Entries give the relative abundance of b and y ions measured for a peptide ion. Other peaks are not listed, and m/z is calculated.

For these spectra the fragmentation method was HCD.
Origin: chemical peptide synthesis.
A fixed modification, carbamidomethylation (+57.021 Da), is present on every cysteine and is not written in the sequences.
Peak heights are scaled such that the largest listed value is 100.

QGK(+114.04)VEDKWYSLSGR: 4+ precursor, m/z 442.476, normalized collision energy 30
<peaks>
160.090[4] "y3++"
175.119[11] "y1"
186.087[1] "b2"
216.632[2] "y4++"
232.140[13] "y2"
319.172[100] "y3"
428.225[2] "b3"
432.257[33] "y4"
450.233[3] "b7++"
498.767[3] "y8++"
519.289[33] "y5"
543.272[1] "b8++"
556.280[4] "y9++"
620.801[3] "y10++"
670.336[2] "y11++"
682.352[17] "y6"
768.378[1] "b12++"
771.363[2] "b6"
868.431[9] "y7"
</peaks>

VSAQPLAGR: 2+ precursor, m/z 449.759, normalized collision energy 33
<peaks>
175.119[6] "y1"
187.108[13] "b2"
232.140[3] "y2"
257.161[8] "y5++"
258.145[1] "b3"
303.178[4] "y3"
386.203[2] "b4"
416.262[4] "y4"
513.314[100] "y5"
641.373[10] "y6"
712.410[18] "y7"
799.442[19] "y8"
</peaks>

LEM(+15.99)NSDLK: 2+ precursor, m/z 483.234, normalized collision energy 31
<peaks>
147.113[34] "y1"
243.134[55] "b2"
260.197[77] "y2"
375.224[14] "y3"
390.169[10] "b3"
462.256[23] "y4"
576.299[52] "y5"
706.271[10] "b6"
723.334[100] "y6"
852.377[92] "y7"
</peaks>

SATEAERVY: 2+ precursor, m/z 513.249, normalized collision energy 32
<peaks>
159.076[47] "b2"
182.081[19] "y1"
260.124[15] "b3"
281.150[4] "y2"
373.177[2] "b7++"
389.167[2] "b4"
434.214[6] "y7++"
437.251[16] "y3"
566.293[29] "y4"
637.330[100] "y5"
745.348[7] "b7"
766.373[43] "y6"
844.416[3] "b8"
867.421[45] "y7"
938.458[2] "y8"
</peaks>

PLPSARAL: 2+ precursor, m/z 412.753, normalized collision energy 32
<peaks>
211.144[10] "b2"
307.685[19] "y6++"
430.277[4] "y4"
517.309[21] "y5"
614.362[100] "y6"
727.446[5] "y7"
</peaks>

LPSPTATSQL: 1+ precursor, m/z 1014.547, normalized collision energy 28
<peaks>
211.144[7] "b2"
260.160[3] "y2"
298.176[5] "b3"
347.193[3] "y3"
395.229[3] "b4"
448.240[5] "y4"
496.277[18] "b5"
519.277[7] "y5"
567.314[34] "b6"
620.325[1] "y6"
668.361[28] "b7"
717.378[100] "y7"
755.393[15] "b8"
804.410[20] "y8"
883.452[37] "b9"
901.463[44] "y9"
</peaks>

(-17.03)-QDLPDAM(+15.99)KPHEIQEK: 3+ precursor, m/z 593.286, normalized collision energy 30
<peaks>
147.113[7] "y1"
227.066[2] "b2"
276.155[5] "y2"
340.150[2] "b3"
404.214[5] "y3"
440.730[5] "y7++"
504.777[5] "y8++"
517.298[5] "y4"
578.295[7] "y9++"
613.814[30] "y10++"
646.341[5] "y5"
671.327[43] "y11++"
719.853[100] "y12++"
783.400[2] "y6"
880.452[16] "y7"
1008.547[2] "y8"
</peaks>

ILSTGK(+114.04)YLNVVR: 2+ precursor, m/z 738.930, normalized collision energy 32
<peaks>
175.119[20] "y1"
227.175[34] "b2"
274.187[13] "y2"
314.207[8] "b3"
373.256[10] "y3"
472.277[1] "b5"
487.299[30] "y4"
503.296[12] "y7++"
531.806[13] "y8++"
582.330[15] "y9++"
600.383[37] "y5"
625.846[22] "y10++"
682.388[17] "y11++"
714.414[3] "b6"
763.446[79] "y6"
877.478[4] "b7"
990.562[3] "b8"
1005.584[19] "y7"
1062.605[59] "y8"
1163.653[33] "y9"
1250.685[100] "y10"
1363.769[8] "y11"
</peaks>